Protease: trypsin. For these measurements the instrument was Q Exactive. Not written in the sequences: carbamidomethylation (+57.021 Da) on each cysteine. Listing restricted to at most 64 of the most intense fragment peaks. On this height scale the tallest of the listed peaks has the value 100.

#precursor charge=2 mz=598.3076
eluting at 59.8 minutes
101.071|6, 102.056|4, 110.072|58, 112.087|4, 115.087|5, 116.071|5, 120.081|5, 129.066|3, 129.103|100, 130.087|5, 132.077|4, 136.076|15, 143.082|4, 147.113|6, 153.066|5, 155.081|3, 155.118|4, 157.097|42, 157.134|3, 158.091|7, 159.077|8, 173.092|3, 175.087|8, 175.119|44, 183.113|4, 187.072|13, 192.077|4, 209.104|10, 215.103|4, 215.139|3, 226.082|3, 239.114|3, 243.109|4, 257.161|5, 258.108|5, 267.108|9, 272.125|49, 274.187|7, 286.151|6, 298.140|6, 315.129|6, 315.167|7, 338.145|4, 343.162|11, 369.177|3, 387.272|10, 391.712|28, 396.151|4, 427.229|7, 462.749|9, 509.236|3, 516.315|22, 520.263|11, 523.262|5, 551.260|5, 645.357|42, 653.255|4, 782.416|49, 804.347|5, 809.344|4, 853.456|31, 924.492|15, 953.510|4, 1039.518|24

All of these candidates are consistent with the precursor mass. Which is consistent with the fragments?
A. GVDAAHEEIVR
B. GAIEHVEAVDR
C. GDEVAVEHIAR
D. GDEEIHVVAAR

A = GVDAAHEEIVR.

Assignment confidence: 99%
Peak labels: 102.056 = imm(E), 110.072 = imm(H), 112.087 = imm(R-NH3), 115.087 = internal-AA-CO, 129.103 = a2, 143.082 = internal-AA, 157.097 = b2, 158.091 = y1-NH3, 159.077 = internal-DA-CO, 175.119 = y1, 187.072 = internal-DA, 209.104 = internal-AH, 215.103 = internal-VD, 239.114 = internal-HE-CO, 257.161 = y2-NH3, 258.108 = internal-DAA, 267.108 = internal-HE, 272.125 = b3, 274.187 = y2, 315.167 = a4, 338.145 = internal-AHE, 343.162 = b4, 387.272 = y3, 391.712 = y6^2, 396.151 = internal-HEE, 427.229 = y7^2, 462.749 = y8^2, 509.236 = internal-HEEI, 516.315 = y4, 520.263 = y9^2, 523.262 = a6, 551.260 = b6, 645.357 = y5, 782.416 = y6, 809.344 = b8, 853.456 = y7, 924.492 = y8, 1039.518 = y9